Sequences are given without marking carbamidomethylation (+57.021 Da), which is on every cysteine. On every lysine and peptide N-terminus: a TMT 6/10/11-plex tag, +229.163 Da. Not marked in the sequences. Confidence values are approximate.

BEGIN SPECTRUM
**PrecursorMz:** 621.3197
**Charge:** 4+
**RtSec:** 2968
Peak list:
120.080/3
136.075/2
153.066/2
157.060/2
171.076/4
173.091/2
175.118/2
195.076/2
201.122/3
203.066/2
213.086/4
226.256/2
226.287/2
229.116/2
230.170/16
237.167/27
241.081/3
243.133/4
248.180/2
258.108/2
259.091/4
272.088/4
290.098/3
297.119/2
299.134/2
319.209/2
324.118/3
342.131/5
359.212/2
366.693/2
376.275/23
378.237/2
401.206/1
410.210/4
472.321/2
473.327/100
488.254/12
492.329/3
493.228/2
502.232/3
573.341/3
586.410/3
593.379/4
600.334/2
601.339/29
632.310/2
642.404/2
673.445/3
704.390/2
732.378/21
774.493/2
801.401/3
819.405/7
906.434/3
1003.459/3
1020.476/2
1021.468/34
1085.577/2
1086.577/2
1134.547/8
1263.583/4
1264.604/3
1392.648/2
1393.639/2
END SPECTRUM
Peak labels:
- y1 +K, 376.28
- y2 +P, 473.33
- y2^2, 237.17
- y3 +I, 586.41
- y4 +S, 673.45
- y5 +T, 774.49
- b1 +E, 359.21
- b2 +E, 488.25
- b3 +L, 601.34
- b4 +M, 732.38
- b5 +S, 819.41
- b6 +S, 906.43
- b7 +D, 1021.47
- b8 +L, 1134.55
- b9 +E, 1263.58
- b10 +E, 1392.65
- b5-H2O, 801.40
- b7-H2O, 1003.46
- a3, 573.34
- internal TA, 173.09
- internal SI, 201.12
- internal SD, 203.07
- internal DL, 229.12
- internal EE-H2O, 241.08
- internal EL, 243.13
- internal EE, 259.09
- internal SSD-H2O, 272.09
- internal SSD, 290.10
- tag ion, 230.17
- b10+i, 1393.64
Putative peptide: EELMSSDLEETAGSTSIPK
Posterior probability: 0.99
Cleavages seen: 15 of 18
From protein: Nucleolar protein 56 (NOP56, O00567)
Species: Homo sapiens
Observed mass: 2481.250 Da

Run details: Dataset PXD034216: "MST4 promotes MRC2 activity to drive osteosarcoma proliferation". Sample: Homo sapiens. Sample conditions: strain: SaOS-2; material: osteosarcoma cells; tmt mix: MST4 overexpression and empty vector control, three replicates each. The enzyme used for digestion was trypsin. Acquisition: HCD on Orbitrap Fusion.